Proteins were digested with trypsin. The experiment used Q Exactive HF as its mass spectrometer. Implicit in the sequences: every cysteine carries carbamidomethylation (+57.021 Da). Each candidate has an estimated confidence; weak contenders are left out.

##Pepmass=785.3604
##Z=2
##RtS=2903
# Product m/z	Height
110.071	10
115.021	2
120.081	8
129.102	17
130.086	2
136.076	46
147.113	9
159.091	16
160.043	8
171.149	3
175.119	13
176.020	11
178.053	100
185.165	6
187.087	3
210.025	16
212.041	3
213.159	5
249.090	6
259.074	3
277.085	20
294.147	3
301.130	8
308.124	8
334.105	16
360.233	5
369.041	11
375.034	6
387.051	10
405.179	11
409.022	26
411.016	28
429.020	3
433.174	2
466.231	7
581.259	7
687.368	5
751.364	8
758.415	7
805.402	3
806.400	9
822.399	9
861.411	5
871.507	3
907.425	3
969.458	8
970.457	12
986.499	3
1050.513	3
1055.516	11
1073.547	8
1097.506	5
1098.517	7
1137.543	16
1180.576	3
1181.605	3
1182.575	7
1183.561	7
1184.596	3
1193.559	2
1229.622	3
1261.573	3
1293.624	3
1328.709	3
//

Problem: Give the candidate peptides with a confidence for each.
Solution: M(ox)EGVSDIAGIDTAM(ox)K [99%]

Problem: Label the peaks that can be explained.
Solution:
* 277.085 = b2
* 129.102 = y1-H2O
* 1137.543 = y11
* 334.105 = b3
* 405.179 = a4
* 822.399 = y8
* 147.113 = y1
* 1073.547 = y11-CH4SO
* 751.364 = y7
* 581.259 = y5
* 466.231 = y4
* 249.090 = a2
* 687.368 = y7-CH4SO
* 259.074 = b2-H2O
* 294.147 = y2
* 1050.513 = y10
* 1293.624 = y13
* 433.174 = b4
* 130.086 = y1-NH3

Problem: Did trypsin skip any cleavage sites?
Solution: No.

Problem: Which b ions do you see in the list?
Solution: b2, b3 and b4.

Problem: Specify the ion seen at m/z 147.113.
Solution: m/z 147.113, ion y1, the last residue (K), charge 1+.